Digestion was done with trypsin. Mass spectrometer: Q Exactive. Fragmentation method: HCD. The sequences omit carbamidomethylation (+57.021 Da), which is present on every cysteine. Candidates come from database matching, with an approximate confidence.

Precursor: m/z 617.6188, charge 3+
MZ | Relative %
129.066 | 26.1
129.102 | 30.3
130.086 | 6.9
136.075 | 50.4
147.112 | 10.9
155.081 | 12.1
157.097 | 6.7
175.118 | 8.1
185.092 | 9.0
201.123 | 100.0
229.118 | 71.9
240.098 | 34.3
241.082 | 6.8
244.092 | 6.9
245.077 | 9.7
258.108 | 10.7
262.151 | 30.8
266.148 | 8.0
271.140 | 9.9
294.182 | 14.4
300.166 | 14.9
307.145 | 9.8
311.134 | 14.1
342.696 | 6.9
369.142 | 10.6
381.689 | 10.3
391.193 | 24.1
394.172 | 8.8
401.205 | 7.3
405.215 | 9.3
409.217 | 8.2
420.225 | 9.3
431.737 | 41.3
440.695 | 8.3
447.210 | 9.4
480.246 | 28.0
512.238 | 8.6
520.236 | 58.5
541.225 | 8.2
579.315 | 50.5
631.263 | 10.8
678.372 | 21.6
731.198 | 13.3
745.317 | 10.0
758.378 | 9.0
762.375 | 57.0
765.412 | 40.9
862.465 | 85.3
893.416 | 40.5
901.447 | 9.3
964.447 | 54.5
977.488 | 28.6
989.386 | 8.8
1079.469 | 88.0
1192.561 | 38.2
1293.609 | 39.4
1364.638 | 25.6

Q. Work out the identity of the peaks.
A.
m/z 129.10: y1-18
m/z 130.09: y1-17
m/z 147.11: y1
m/z 294.18: y2
m/z 300.17: b2
m/z 405.22: y3-18
m/z 431.74: y8^2
m/z 480.25: y4
m/z 579.32: y5
m/z 631.26: b5
m/z 678.37: y6
m/z 745.32: b6
m/z 765.41: y7
m/z 862.47: y8
m/z 977.49: y9
m/z 989.39: b8

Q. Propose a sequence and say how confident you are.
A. GK[GG]SDENEDPSVVGEFK
Conf.: very high

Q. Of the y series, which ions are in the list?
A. y1, y2, y4, y5, y6, y7, y8 and y9.

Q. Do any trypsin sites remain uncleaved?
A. No missed sites.

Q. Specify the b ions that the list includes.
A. b2, b5, b6 and b8.

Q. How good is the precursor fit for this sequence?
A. theoretical_mz=617.6183; error=+0.8 ppm.